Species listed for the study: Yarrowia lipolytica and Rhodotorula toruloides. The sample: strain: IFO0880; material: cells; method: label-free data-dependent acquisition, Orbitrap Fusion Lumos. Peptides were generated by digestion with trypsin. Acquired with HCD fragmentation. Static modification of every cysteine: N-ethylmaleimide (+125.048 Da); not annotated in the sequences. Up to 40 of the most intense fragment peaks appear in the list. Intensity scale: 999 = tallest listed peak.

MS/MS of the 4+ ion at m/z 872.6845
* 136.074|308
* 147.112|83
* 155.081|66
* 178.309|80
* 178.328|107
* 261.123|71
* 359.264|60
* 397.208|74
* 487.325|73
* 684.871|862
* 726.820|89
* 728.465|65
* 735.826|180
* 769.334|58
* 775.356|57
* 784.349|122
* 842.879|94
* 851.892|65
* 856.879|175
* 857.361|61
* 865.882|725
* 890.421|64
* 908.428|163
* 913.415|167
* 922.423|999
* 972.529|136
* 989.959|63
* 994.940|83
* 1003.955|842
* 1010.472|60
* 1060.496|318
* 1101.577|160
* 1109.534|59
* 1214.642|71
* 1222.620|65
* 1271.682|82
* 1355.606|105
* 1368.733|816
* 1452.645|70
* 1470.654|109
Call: EHIM[+15.9949]GGGRPFNEEPYIYLPGLEDEQIQVIK
Match probability: 0.90
Modified residues: oxidation on M4 | Chemical formula: C157H239N39O49S | Precursor mass error: -1.2 ppm | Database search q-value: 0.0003 | Measured neutral mass: 3486.709 Da
Fragment assignments: 136.074 -> Y immonium, 147.112 -> y1, 155.081 -> internal-PG, 261.123 -> internal-PY, 359.264 -> y3, 397.208 -> internal-PGLE, 487.325 -> y4, 684.871 -> y12(2+), 726.820 -> b13-H2O(2+), 728.465 -> y6, 735.826 -> b13(2+), 784.349 -> b14(2+), 856.879 -> b15-H2O(2+), 857.361 -> b15-NH3(2+), 865.882 -> b15(2+), 913.415 -> b16-H2O(2+), 922.423 -> b16(2+), 972.529 -> y8, 994.940 -> b17-H2O(2+), 1003.955 -> b17(2+), 1060.496 -> b18(2+), 1101.577 -> y9, 1271.682 -> y11, 1368.733 -> y12